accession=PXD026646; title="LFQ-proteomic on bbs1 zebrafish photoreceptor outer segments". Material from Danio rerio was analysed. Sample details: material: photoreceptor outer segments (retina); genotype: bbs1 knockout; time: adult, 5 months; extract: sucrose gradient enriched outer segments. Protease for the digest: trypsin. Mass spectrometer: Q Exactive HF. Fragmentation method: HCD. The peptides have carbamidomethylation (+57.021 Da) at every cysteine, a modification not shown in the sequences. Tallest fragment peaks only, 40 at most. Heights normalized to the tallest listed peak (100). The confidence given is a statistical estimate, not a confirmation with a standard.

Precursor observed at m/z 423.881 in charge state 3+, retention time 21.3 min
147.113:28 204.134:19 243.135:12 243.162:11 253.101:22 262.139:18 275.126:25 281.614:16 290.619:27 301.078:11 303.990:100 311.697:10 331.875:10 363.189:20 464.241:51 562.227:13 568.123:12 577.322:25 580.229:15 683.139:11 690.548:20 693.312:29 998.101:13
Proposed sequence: HHM(+15.99)TGLITTDK (confidence 0.99)
PTMs: oxidation on M3
Chemical formula: C53H88N16O18S
Bond coverage: 7 of 10
Protein match: BOS complex subunit NOMO1 (nomo, X1WEJ6)
Residues the ladder does not order: M3-G5
Fragment ions:
147.113 28 y1
204.134 19 n/a
243.135 12 n/a
243.162 11 n/a
253.101 22 b4-H2O++
262.139 18 y2
275.126 25 b2
281.614 16 b5-H2O++
290.619 27 b5++
301.078 11 n/a
303.990 100 n/a
311.697 10 n/a
331.875 10 n/a
363.189 20 y3
464.241 51 y4
562.227 13 b5-H2O
568.123 12 n/a
577.322 25 y5
580.229 15 b5
683.139 11 n/a
690.548 20 n/a
693.312 29 b6
998.101 13 n/a